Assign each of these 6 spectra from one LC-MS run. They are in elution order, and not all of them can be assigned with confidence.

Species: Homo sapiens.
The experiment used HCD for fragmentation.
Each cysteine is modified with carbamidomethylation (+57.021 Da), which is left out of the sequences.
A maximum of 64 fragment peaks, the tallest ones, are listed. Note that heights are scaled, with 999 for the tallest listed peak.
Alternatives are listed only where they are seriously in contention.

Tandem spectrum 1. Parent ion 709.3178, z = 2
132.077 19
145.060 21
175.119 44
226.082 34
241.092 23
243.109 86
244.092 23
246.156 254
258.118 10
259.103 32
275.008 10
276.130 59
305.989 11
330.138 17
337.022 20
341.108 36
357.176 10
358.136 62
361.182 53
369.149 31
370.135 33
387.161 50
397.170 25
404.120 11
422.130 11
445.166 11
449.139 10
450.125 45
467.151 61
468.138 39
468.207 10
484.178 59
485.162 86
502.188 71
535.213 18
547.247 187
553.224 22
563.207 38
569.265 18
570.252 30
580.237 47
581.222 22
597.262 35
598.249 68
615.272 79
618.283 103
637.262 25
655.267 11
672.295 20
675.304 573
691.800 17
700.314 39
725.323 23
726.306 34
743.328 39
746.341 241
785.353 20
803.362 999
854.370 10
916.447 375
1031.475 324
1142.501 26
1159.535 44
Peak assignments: {"145.060": "b2", "175.119": "y1", "241.092": "b3-H2O", "243.109": "internal NQ", "244.092": "internal QD", "246.156": "y2", "259.103": "b3", "330.138": "internal SNQ", "357.176": "internal QDL", "358.136": "internal NQD", "361.182": "y3", "369.149": "b4-H2O", "370.135": "b4-NH3", "387.161": "b4", "445.166": "internal SNQD", "484.178": "b5-H2O", "485.162": "b5-NH3", "502.188": "b5", "547.247": "y5", "597.262": "b6-H2O", "598.249": "b6-NH3", "615.272": "b6", "618.283": "y6", "655.267": "b7-NH3", "672.295": "b7", "675.304": "y7", "700.314": "precursor-H2O++", "725.323": "b8-H2O", "726.306": "b8-NH3", "743.328": "b8", "746.341": "y8", "785.353": "y9-H2O", "803.362": "y9", "854.370": "b10-NH3", "916.447": "y10", "1031.475": "y11", "1142.501": "y12-NH3", "1159.535": "y12"}
Rank 1: GSNQDLGAGAGEDAR
Confidence: 99%

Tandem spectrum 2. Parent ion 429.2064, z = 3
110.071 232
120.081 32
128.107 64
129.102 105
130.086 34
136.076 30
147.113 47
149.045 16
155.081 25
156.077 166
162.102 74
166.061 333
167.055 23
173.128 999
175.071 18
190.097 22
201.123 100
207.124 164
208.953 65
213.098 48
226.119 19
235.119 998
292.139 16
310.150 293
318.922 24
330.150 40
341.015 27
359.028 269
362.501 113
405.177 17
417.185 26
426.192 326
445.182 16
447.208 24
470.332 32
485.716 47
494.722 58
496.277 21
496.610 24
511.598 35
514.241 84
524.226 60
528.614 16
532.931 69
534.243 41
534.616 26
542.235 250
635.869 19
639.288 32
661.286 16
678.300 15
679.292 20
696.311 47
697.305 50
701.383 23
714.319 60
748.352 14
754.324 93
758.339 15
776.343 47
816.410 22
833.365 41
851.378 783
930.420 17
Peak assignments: {"110.071": "immonium H", "136.076": "immonium Y", "155.081": "internal PG", "156.077": "y1", "173.128": "a2", "201.123": "b2", "207.124": "internal PH-CO", "213.098": "y2", "235.119": "internal PH", "292.139": "y3-H2O", "310.150": "y3", "330.150": "y9+++", "362.501": "y10+++", "405.177": "internal PGYS", "417.185": "y8-H2O++", "426.192": "y8++", "445.182": "internal GYSH", "447.208": "y4", "485.716": "y9-H2O++", "494.722": "y9++", "534.243": "y5", "542.235": "internal PGYSH", "639.288": "internal PHPGYS", "679.292": "y6-H2O", "697.305": "y6", "754.324": "y7", "833.365": "y8-H2O", "851.378": "y8"}
Rank 1: SIPHPGYSHPGH
Confidence: 99%

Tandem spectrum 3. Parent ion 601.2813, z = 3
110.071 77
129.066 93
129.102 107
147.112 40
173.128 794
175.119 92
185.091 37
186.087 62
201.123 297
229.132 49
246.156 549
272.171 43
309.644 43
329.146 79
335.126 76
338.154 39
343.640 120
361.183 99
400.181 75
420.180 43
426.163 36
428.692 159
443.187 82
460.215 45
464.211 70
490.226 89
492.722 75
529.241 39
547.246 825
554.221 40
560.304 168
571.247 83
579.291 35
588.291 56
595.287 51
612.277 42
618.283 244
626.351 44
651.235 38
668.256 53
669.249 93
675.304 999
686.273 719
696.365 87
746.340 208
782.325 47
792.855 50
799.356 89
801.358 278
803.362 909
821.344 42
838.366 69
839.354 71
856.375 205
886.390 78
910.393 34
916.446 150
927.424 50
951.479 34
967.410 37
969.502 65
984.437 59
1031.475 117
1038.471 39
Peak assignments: {"129.066": "internal GA", "173.128": "a2", "175.119": "y1", "185.091": "internal PS", "186.087": "internal GAG", "201.123": "b2", "229.132": "y2-NH3", "246.156": "y2", "309.644": "y6++", "329.146": "internal PSGS", "338.154": "y7++", "361.183": "y3", "443.187": "internal PSGSN", "490.226": "y4", "529.241": "y5-H2O", "547.246": "y5", "571.247": "internal PSGSNQ", "618.283": "y6", "675.304": "y7", "746.340": "y8", "801.358": "y17++", "803.362": "y9", "886.390": "b9", "916.446": "y10", "1031.475": "y11"}
Rank 1: TVPSGSNQDLGAGAGEDAR
Confidence: 99%

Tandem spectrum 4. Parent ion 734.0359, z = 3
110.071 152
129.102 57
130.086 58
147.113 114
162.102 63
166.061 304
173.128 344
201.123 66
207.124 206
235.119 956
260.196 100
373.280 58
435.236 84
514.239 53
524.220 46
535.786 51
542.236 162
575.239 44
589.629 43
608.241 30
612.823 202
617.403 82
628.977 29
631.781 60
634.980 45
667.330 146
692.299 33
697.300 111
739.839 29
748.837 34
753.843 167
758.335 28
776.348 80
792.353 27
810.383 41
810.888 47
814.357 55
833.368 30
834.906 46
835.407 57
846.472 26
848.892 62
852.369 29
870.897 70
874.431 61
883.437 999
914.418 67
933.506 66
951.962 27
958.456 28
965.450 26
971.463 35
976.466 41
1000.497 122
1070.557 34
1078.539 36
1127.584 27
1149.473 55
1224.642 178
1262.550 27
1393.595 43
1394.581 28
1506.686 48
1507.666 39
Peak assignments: {"110.071": "immonium H", "129.102": "y1-H2O", "130.086": "y1-NH3", "147.113": "y1", "173.128": "a2", "201.123": "b2", "207.124": "internal PH-CO", "235.119": "internal PH", "260.196": "y2", "373.280": "y3", "435.236": "b4", "535.786": "y9++", "542.236": "internal PGYSH", "608.241": "internal PGHSND", "612.823": "y11++", "617.403": "y5", "634.980": "y17+++", "667.330": "y18+++", "792.353": "b15++", "834.906": "y15++", "835.407": "y15++ iso1", "846.472": "y7", "848.892": "b16++", "874.431": "y16-H2O++", "883.437": "y16++", "914.418": "b17++", "933.506": "y8", "951.962": "y17++", "958.456": "b9-H2O", "976.466": "b9", "1000.497": "y18++", "1070.557": "y9", "1127.584": "y10", "1224.642": "y11"}
Rank 1: SIPHPGYSHPGHSNDLMLIK
Confidence: 80%
Lower-ranked matches: SIPHPGYSHPGHSNN[Deamidated]LMLIK, probability 5%

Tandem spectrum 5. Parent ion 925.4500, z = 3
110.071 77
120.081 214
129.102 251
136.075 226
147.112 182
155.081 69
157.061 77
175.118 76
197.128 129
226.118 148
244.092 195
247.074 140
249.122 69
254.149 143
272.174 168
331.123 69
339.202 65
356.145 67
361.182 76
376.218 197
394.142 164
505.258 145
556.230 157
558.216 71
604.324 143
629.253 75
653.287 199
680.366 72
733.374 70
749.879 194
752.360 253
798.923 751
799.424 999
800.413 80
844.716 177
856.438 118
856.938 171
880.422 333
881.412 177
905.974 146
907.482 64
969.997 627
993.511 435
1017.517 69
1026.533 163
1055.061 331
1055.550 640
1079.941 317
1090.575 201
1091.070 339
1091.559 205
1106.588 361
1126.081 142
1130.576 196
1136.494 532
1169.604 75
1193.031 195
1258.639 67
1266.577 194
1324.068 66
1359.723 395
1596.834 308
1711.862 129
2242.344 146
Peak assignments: {"110.071": "immonium H", "120.081": "immonium F", "129.102": "y1-H2O", "147.112": "y1", "157.061": "b2-H2O", "244.092": "b3-H2O", "331.123": "b4-H2O", "339.202": "internal PQL", "376.218": "y3", "505.258": "y4", "604.324": "y5", "733.374": "y6", "798.923": "y13++", "799.424": "y13++ iso1", "856.438": "y14++", "856.938": "y14++ iso1", "905.974": "y15++", "969.997": "y17++", "993.511": "y8", "1017.517": "y18-H2O++", "1026.533": "y18++", "1055.061": "y19++", "1090.575": "y20++", "1091.070": "y20++ iso1", "1126.081": "y21++", "1130.576": "y9", "1169.604": "y22++", "1258.639": "y10", "1596.834": "y13", "1711.862": "y14"}
Rank 1: SSSSSSAAGLGAVDPQLQHFIEVETQK selected as M+1
Confidence: 90%

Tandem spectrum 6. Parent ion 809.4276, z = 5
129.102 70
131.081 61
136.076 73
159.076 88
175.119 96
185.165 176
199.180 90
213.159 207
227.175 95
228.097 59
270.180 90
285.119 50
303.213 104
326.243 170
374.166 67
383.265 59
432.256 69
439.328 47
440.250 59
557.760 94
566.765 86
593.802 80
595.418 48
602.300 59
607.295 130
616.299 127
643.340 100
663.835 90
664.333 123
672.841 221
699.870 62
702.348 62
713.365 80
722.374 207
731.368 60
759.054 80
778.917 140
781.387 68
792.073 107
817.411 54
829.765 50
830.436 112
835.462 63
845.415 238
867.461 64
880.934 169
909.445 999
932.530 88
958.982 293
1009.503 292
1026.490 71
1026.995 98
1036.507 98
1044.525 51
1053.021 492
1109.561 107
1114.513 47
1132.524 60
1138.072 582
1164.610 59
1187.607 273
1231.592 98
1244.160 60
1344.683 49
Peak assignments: {"131.081": "a2", "136.076": "immonium Y", "159.076": "b2", "175.119": "y1", "185.165": "internal VL-CO", "199.180": "internal LI-CO", "213.159": "internal VL", "227.175": "internal LI", "228.097": "b3-H2O", "270.180": "internal IVG", "285.119": "b4-H2O", "303.213": "y2", "326.243": "internal LVL", "374.166": "b5", "383.265": "internal LIVG", "432.256": "y3", "439.328": "internal LVLI", "557.760": "b13-H2O++", "566.765": "b13++", "607.295": "b14-H2O++", "616.299": "b14++", "663.835": "b15-H2O++", "664.333": "y10++", "672.841": "b15++", "702.348": "y19+++", "713.365": "b16-H2O++", "722.374": "b16++", "759.054": "y21+++", "778.917": "b17++", "781.387": "y12++", "792.073": "y22+++", "829.765": "y23+++", "835.462": "b18++", "845.415": "y14++", "867.461": "y24+++", "880.934": "y15++", "909.445": "y16++", "958.982": "y17++", "1009.503": "y18++", "1036.507": "y8", "1053.021": "y19++", "1109.561": "y20++", "1114.513": "b13-H2O", "1132.524": "b13", "1138.072": "y21++", "1164.610": "y9", "1187.607": "y22++", "1231.592": "b14", "1344.683": "b15"}
Rank 1: ASSGASGGKIDNSVLVLIVGLSTVGAGAYAYKTMKEDEKR
Confidence: 99%